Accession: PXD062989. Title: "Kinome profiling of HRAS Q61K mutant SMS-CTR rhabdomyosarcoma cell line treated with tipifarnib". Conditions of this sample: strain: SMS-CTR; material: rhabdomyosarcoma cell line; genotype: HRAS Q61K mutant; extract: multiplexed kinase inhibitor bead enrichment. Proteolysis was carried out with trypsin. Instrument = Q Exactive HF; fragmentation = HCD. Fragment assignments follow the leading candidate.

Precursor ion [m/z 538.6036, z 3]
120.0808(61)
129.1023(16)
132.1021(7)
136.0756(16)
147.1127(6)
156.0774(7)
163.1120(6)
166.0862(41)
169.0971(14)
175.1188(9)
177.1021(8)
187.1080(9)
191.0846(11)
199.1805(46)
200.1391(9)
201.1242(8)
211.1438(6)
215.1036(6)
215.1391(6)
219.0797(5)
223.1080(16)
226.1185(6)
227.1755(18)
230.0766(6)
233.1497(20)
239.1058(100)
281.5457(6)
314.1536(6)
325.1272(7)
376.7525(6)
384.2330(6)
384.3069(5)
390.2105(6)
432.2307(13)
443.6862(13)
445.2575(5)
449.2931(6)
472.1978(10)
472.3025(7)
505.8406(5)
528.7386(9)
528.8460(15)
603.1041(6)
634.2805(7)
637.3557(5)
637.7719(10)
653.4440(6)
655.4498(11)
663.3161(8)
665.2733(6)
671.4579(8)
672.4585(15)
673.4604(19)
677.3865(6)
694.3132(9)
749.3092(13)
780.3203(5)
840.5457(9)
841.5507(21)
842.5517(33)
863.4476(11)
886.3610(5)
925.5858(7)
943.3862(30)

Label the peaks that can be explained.
y1	175.1188
y3	390.2105
y5	634.2805
y6	749.3092
y7	886.3610
y7(2+)	443.6862
y8	943.3862
y8(2+)	472.1978
y9(2+)	528.7386
y11(2+)	637.7719
y12(2+)	694.3132
b2	227.1755
a2	199.1805

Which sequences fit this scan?
LLLSMLGHDEDNTR
Conf.: 0.99

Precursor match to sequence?
The calculated m/z equals 538.6032; accordingly, the error equals +0.7 ppm.

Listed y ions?
y1, y3, y5, y6, y7, y8, y9, y11 and y12.